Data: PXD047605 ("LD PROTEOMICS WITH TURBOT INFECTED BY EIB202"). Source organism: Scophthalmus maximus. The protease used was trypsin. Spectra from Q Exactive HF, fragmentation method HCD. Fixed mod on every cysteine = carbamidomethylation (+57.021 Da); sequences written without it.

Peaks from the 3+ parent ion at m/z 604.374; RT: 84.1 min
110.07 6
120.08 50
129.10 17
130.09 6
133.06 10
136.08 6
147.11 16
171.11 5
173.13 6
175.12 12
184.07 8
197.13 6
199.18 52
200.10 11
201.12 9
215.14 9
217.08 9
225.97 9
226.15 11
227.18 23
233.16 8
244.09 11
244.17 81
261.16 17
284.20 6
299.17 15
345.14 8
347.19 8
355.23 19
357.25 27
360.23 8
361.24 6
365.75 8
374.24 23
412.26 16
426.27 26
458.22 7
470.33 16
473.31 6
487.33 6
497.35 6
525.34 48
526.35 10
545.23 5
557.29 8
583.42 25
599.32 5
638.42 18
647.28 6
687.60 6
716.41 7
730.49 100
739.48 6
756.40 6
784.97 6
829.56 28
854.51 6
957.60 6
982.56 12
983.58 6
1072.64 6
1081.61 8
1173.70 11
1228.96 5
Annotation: 147.11 [y1]; 244.17 [y2]; 357.25 [y3]; 470.33 [y4]; 583.42 [y5]; 730.49 [y6]; 365.75 [y6++]; 829.56 [y7]; 1072.64 [y9]; 1173.70 [y10]; 227.18 [b2]; 355.23 [b3]; 426.27 [b4]; 525.34 [b5]; 638.42 [b6]; 739.48 [b7]; 854.51 [b8]; 982.56 [b9]; 129.10 [y1-H2O]; 130.09 [y1-NH3]; 226.15 [y2-H2O]; 199.18 [a2]; 497.35 [a5]; 171.11 [internal AV]; 197.13 [internal LT-H2O]; 200.10 [internal QA]; 215.14 [internal LT]; 217.08 [internal TD]; 233.16 [internal FL-CO]; 244.09 [internal DQ]; 261.16 [internal FL]; 299.17 [internal QAV]; 345.14 [internal TDQ]; 360.23 [internal VFL]; 374.24 [internal FLL]; 412.26 [internal IQAV]; 458.22 [internal LTDQ]; 473.31 [internal VFLL]; 487.33 [internal FLLL]; 120.08 [immonium F]
Leading candidate: IIQAVLTDQVFLLLPK (confidence 99%)
Neutral mass: 1810.100 Da
Order not shown by the fragments: none